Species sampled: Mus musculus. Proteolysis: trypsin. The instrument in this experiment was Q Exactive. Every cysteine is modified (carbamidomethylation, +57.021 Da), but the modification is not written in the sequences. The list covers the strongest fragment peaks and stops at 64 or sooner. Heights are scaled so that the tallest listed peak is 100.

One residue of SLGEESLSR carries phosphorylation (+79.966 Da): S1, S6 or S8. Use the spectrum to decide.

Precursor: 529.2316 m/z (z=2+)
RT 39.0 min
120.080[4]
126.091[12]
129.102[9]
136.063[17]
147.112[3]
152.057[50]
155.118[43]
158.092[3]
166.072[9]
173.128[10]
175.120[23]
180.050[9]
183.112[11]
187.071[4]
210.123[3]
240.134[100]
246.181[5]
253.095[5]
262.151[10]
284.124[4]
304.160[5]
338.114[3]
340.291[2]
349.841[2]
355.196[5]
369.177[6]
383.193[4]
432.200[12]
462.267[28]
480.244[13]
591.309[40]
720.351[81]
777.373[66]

The modification lies on S1, hence S(+79.97)LGEESLSR. S1 accounts for y5 at 591.309, y6 at 720.351 and y7 at 777.373, which S6 cannot do. The site that agrees with y5 at 591.309, y6 at 720.351 and y7 at 777.373 is S1 and not S8.

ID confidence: secure, 99%
Annotated peaks: y1 = 175.120 | y2 = 262.151 | y4 = 462.267 | y5 = 591.309 | y6 = 720.351 | y7 = 777.373 | b3 = 338.114 | y1-NH3 = 158.092 | b2-H3PO4 = 183.112 | b3-H3PO4 = 240.134 | b4-H3PO4 = 369.177 | a2 = 253.095 | precursor-H3PO4 2+ = 480.244 | int GE = 187.071